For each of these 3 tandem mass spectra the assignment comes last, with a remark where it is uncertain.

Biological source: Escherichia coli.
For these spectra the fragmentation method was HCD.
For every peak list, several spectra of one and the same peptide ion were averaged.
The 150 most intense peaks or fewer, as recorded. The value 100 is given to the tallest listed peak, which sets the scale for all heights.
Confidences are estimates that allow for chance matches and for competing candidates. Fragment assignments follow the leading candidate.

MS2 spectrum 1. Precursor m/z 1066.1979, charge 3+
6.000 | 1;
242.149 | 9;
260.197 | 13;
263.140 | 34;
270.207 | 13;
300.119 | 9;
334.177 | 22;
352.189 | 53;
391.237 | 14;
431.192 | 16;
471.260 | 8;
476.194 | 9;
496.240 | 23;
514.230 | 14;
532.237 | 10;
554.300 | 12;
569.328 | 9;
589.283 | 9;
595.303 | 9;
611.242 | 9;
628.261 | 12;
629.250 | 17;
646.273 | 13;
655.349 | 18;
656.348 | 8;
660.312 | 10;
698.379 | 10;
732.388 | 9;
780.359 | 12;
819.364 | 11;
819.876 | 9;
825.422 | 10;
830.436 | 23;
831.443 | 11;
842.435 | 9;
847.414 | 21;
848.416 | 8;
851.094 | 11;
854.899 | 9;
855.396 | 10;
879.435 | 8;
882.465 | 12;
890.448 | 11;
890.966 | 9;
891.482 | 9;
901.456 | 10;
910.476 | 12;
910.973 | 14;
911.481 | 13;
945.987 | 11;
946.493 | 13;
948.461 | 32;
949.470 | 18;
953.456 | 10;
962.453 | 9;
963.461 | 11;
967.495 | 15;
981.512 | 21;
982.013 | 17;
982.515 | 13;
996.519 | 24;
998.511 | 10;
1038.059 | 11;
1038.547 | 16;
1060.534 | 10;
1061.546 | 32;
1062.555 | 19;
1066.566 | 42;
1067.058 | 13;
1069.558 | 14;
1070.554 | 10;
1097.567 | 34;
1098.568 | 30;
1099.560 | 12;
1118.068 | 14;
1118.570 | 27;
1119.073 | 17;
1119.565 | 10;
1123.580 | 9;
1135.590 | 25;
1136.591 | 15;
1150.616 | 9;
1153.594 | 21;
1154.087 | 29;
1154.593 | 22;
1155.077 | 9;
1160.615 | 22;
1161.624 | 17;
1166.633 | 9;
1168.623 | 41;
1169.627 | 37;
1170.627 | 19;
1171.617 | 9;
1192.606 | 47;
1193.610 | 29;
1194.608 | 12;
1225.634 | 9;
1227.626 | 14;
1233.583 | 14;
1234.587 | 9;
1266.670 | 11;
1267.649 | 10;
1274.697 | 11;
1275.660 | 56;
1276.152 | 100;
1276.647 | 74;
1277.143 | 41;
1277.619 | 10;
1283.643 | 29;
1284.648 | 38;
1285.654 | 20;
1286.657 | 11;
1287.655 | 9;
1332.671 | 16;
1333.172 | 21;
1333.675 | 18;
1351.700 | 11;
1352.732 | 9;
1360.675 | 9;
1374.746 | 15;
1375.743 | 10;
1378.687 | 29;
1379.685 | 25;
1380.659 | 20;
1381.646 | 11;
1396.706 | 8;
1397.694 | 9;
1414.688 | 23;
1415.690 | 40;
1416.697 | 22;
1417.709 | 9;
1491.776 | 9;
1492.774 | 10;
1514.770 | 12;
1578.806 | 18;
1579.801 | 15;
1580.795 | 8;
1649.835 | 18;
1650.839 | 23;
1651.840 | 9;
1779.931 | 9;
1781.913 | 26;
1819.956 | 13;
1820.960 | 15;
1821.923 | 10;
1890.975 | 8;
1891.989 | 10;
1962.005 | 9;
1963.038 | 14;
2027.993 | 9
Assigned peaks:
* 260.197 = y2+ +LK
* 391.237 = y3+ +M
* 554.300 = y4+ +Y
* 655.349 = y5+ +T
* 882.465 = y7+ +NI
* 1284.648 = y10+ +WTN(deam)
* 1415.690 = y11+ +M
* 1514.770 = y12+ +V
* 2027.993 = y17+
* 569.328 = b6+
* 698.379 = b7+ +E
* 842.435 = b9+ +GS
* 1266.670 = b13+
* 1781.913 = b18+
* 1267.649 = y10-NH3+
* 1397.694 = y11-H2O+
* 1060.534 = precursor-NH3+++
* 656.348 = y5+ isotope
* 1285.654 = y10+ isotope
* 1286.657 = y10+ 2nd isotope
* 1287.655 = y10+ 3rd isotope
* 1416.697 = y11+ isotope
* 1417.709 = y11+ 2nd isotope
Best match: AVVEGLEGSLN(deam)VPVSETVMWTN(deam)NITYMLK - medium; alternatively AVVEGLEGSLN(deam)VPVSETVMWTNN(deam)ITYMLK - very low

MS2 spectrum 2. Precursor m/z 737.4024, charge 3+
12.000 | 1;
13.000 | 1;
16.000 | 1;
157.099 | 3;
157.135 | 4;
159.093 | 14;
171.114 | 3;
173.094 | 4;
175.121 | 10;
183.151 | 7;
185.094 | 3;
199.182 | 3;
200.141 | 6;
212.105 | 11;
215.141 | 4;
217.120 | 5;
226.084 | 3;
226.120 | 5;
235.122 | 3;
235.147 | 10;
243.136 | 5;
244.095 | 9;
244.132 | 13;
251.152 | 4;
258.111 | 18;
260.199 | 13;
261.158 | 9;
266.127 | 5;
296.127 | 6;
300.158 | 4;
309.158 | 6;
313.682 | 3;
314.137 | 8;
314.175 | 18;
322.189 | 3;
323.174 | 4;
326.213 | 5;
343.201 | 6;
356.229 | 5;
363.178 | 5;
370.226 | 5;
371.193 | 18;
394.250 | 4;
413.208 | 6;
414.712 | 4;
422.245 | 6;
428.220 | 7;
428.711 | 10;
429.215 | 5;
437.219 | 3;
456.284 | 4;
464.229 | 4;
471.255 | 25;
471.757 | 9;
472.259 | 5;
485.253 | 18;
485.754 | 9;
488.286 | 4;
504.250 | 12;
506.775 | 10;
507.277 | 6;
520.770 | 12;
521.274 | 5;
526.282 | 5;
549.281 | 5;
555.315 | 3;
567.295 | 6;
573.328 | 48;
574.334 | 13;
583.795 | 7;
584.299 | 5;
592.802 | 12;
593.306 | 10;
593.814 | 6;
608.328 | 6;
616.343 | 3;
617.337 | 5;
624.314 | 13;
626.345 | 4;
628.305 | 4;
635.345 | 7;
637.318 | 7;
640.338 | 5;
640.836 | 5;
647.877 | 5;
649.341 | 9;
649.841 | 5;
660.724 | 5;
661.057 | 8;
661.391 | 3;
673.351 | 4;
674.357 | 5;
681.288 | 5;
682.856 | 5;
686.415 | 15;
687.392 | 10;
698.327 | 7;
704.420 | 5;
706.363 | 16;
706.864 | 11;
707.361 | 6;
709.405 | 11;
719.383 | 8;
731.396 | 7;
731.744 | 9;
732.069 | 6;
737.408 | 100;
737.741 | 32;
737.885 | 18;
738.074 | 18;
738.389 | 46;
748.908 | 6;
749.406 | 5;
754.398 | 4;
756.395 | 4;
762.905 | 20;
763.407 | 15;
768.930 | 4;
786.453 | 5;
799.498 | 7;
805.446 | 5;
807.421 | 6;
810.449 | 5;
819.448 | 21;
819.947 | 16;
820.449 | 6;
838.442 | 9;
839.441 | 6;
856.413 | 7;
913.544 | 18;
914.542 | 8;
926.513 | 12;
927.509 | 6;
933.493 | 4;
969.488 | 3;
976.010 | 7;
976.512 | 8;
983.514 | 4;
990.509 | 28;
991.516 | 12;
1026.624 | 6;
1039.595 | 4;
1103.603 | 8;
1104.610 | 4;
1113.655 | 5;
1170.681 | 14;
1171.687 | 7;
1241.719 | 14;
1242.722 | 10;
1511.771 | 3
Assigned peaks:
* 260.199 = y2+ +IK
* 573.328 = y5+ +PSE
* 686.415 = y6+ +L
* 799.498 = y7+ +L
* 913.544 = y8+ +N
* 1026.624 = y9+ +I
* 1113.655 = y10+ +S
* 1170.681 = y11+ +G
* 1241.719 = y12+ +A
* 660.724 = y18+++
* 856.413 = b7+
* 428.711 = b7++
* 485.253 = b8++ +I
* 520.770 = b9++ +A
* 549.281 = b10++ +G
* 592.802 = b11++ +S
* 649.341 = b12++ +I
* 706.363 = b13++ +N
* 762.905 = b14++ +L
* 819.448 = b15++ +L
* 976.010 = b18++ +PSE
* 555.315 = y5-H2O+
* 583.795 = b11-H2O++
* 640.338 = b12-H2O++
* 754.398 = b14-NH3++
* 810.449 = b15-H2O++
* 737.408 = precursor+++
* 296.127 = int. PSE-H2O
* 314.137 = int. PSE
* 322.189 = int. HIA
* 429.215 = b7++ isotope
* 485.754 = b8++ isotope
* 521.274 = b9++ isotope
* 574.334 = y5+ isotope
* 584.299 = b11-H2O++ isotope
* 593.306 = b11++ isotope
* 593.814 = b11++ 2nd isotope
* 640.836 = b12-H2O++ isotope
* 649.841 = b12++ isotope
* 661.057 = y18+++ isotope
* 661.391 = y18+++ 2nd isotope
* 706.864 = b13++ isotope
* 707.361 = b13++ 2nd isotope
* 737.741 = precursor+++ isotope
* 738.074 = precursor+++ 2nd isotope
* 763.407 = b14++ isotope
* 819.947 = b15++ isotope
* 820.449 = b15++ 2nd isotope
* 914.542 = y8+ isotope
* 976.512 = b18++ isotope
* 1171.687 = y11+ isotope
* 1242.722 = y12+ isotope
Best match: DDFRKGHIAGSINLLPSEIK - high

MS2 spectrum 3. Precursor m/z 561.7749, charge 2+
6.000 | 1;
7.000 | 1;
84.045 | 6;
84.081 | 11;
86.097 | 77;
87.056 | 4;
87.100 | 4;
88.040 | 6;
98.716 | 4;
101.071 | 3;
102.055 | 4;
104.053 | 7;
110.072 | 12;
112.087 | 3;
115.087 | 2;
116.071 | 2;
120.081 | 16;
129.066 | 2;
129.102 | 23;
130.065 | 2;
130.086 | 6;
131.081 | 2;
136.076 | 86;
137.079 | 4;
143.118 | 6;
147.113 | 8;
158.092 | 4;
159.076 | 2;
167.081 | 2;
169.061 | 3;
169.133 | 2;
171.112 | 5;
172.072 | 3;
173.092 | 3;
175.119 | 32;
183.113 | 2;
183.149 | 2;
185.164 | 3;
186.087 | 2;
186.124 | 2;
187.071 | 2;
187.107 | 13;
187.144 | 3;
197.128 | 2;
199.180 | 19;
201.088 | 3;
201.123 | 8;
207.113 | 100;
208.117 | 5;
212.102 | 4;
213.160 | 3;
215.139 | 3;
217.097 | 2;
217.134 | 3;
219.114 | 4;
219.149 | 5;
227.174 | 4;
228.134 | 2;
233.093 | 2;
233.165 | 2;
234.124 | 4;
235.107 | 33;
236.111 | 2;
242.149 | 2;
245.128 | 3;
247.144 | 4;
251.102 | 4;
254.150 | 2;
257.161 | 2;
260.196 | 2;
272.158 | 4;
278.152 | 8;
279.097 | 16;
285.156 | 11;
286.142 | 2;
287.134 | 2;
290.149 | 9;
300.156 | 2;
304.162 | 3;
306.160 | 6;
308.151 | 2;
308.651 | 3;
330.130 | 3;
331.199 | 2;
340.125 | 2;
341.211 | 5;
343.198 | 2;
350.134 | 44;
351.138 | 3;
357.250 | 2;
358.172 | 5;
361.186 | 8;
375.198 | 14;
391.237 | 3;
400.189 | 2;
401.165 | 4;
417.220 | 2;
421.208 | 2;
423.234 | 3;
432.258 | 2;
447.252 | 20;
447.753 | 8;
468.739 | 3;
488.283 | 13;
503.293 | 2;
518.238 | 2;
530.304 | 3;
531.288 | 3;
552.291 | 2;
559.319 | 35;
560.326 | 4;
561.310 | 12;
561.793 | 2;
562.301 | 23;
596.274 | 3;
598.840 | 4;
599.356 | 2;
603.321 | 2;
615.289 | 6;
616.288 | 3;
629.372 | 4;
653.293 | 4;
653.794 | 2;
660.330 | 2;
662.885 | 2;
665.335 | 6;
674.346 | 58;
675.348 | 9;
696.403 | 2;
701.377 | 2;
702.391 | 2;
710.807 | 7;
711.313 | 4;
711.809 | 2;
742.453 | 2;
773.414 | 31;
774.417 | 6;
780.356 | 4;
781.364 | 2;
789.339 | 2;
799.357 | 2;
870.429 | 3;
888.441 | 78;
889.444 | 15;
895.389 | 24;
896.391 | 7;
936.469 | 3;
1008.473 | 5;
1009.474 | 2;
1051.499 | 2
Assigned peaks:
* 175.119 = y1+ +R
* 304.162 = y2+ +E
* 375.198 = y3+ +A
* 488.283 = y4+ +I
* 559.319 = y5+ +A
* 674.346 = y6+ +D
* 773.414 = y7+ +V
* 888.441 = y8+ +D
* 1051.499 = y9+ +Y
* 235.107 = b2+ +AY
* 350.134 = b3+ +D
* 158.092 = y1-NH3+
* 287.134 = y2-NH3+
* 358.172 = y3-NH3+
* 870.429 = y8-H2O+
* 217.097 = b2-H2O+
* 207.113 = a2+
* 159.076 = int. DA-CO
* 173.092 = int. AE-CO
* 187.071 = int. DA
* 201.088 = int. AE
* 251.102 = int. YD-CO
* 279.097 = int. YD
* 286.142 = int. VDA
* 300.156 = int. DAI
* 330.130 = int. DVD
* 401.165 = int. DVDA
* 84.045 = immonium E-H2O
* 86.097 = immonium L/I
* 88.040 = immonium D
* 102.055 = immonium E
* 112.087 = immonium R-NH3
* 136.076 = immonium Y
* 87.100 = immonium L/I isotope
* 137.079 = immonium Y isotope
* 208.117 = a2+ isotope
* 236.111 = b2+ isotope
* 351.138 = b3+ isotope
* 560.326 = y5+ isotope
* 675.348 = y6+ isotope
* 774.417 = y7+ isotope
* 889.444 = y8+ isotope
Best match: AYDVDAIAER - high